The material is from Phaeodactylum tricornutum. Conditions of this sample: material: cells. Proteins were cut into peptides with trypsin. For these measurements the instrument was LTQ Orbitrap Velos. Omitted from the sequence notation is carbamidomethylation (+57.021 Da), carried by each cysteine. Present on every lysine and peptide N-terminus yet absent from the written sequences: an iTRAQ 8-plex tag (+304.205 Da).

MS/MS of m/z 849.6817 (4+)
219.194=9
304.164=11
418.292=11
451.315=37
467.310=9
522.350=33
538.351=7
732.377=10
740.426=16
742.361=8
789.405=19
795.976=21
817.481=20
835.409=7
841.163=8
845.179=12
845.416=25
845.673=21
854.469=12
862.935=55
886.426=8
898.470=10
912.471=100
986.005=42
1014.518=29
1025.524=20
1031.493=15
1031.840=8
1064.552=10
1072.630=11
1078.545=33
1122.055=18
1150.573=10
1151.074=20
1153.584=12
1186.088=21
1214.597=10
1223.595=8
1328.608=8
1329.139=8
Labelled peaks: y1+ +K = 451.32, y2+ +A = 522.35, y3+ +W(+31.99) = 740.43, y4+ +N = 854.47, y6+ +GN = 1025.52, y8+ +GA = 1153.58, y18++ = 1151.07, b6+ = 835.41, b11++ = 732.38, b12++ +N = 789.41, b13++ +F = 862.94, b14++ +V = 912.47, b15++ +F = 986.01, b16++ +G = 1014.52, b17++ +Q = 1078.55, b18++ +S = 1122.06, b19++ +G = 1150.57, b20++ +A = 1186.09, b21++ +G = 1214.60, y9-NH3+ = 1223.60, prec-H2O++++ = 845.18, prec-NH3++++ = 845.42, internal VFG = 304.16, prec-NH3++++ 13C = 845.67
Candidate peptides:
1. GGPFGDLFRPDNFVFGQSGAGNNW(+31.99)AK	0.90
Monoisotopic mass: 3394.6944 Da
Bond coverage: 17 of 25
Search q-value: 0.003
Measured neutral mass: 3394.698 Da